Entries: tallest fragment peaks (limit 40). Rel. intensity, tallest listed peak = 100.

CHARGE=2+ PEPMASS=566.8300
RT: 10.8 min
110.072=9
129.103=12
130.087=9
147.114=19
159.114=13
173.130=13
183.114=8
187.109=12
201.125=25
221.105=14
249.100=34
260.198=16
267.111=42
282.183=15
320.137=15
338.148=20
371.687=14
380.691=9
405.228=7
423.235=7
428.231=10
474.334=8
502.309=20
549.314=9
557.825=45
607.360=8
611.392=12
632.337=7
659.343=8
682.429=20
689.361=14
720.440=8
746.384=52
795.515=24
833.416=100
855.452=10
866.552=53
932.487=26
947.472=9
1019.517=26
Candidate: EHALAHTLLK, near certain, 99%
Calculated mass: 1131.6400 Da
Precursor mass error: +4.8 ppm
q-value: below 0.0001
Residues the ladder does not order: none
Peak identities: 866.552 is y8; 557.825 is prec-18^2+; 267.111 is b2; 249.100 is b2-18; 795.515 is y7; 338.148 is b3; 502.309 is y9^2+; 682.429 is y6; 147.114 is y1; 260.198 is y2; 320.137 is b3-18; 371.687 is b7-18^2+; 129.103 is y1-18; 611.392 is y5; 855.452 is b8-18; 428.231 is b8-18^2+; 130.087 is y1-17; 110.072 is immonium H; 380.691 is b7^2+; 474.334 is y4; 423.235 is internal-LAHT
Looks chimeric with: ISVSGGGSGNGIK (2+), giving 201.125 is b2; 632.337 is y7; 689.361 is y8; 746.384 is y9; 833.416 is y10; 932.487 is y11; 1019.517 is y12

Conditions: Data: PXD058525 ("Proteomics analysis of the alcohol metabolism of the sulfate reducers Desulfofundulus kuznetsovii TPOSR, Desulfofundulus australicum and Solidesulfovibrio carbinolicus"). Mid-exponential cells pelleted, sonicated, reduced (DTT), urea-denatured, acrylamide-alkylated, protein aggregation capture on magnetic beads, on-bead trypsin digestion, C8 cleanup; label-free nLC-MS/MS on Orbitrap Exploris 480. Conditions of this sample: material: cells; genotype: wild type; treatment: electron donor: ethanol; dose: 20 mM; medium: sulfate basal medium with cobalt and vitamin B12; time: mid-exponential phase. Digestion protease: trypsin. MS/MS on Orbitrap Exploris 480, fragmentation by HCD.